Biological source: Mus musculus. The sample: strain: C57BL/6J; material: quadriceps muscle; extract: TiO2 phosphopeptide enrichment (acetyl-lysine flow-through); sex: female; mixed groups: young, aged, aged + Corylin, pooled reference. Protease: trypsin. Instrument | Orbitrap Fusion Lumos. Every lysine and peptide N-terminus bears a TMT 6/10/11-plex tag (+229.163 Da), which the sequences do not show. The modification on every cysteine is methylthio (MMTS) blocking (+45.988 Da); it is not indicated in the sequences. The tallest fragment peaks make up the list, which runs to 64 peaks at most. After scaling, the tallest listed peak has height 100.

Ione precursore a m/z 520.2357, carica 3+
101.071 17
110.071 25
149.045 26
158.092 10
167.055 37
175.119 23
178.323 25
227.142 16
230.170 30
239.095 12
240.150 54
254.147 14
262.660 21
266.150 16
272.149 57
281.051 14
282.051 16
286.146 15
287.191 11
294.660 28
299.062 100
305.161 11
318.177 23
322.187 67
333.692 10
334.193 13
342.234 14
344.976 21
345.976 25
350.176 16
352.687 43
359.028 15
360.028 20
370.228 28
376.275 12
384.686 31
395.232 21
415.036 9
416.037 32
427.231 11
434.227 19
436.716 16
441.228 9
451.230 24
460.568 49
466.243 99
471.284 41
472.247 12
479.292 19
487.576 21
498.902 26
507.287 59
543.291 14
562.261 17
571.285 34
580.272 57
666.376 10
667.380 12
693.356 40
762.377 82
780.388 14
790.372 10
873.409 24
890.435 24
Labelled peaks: 762.377 -> y6-H3PO4 | 322.187 -> y2 | 507.287 -> b3-CH4SO | 580.272 -> y4 | 693.356 -> y5 | 571.285 -> b3 | 384.686 -> b5-H3PO4++ | 230.170 -> whole tag | 370.228 -> b2-CH4SO | 498.902 -> precursor-CH4SO+++ | 110.071 -> H immonium | 451.230 -> y3 | 890.435 -> y7-H3PO4 | 175.119 -> y1 | 487.576 -> precursor-H3PO4+++ | 434.227 -> b2 | 101.071 -> Q immonium | 562.261 -> y4-H2O | 350.176 -> b4++ | 286.146 -> b3++ | 543.291 -> a3 | 287.191 -> b1 | 305.161 -> y2-NH3 | 158.092 -> y1-NH3 | 441.228 -> b6-H3PO4++
Peptide candidates: {"GM[Oxidation]HQS[Phospho]IEEFR": "99%"}
Monoisotopic mass: 1557.6850 Da
Mass error: +0.2 ppm
Bond coverage: 9 of 9
Protein: Plectin (Plec, Q9QXS1)
Taxon: Mus musculus
Order not fixed by the main ion series: none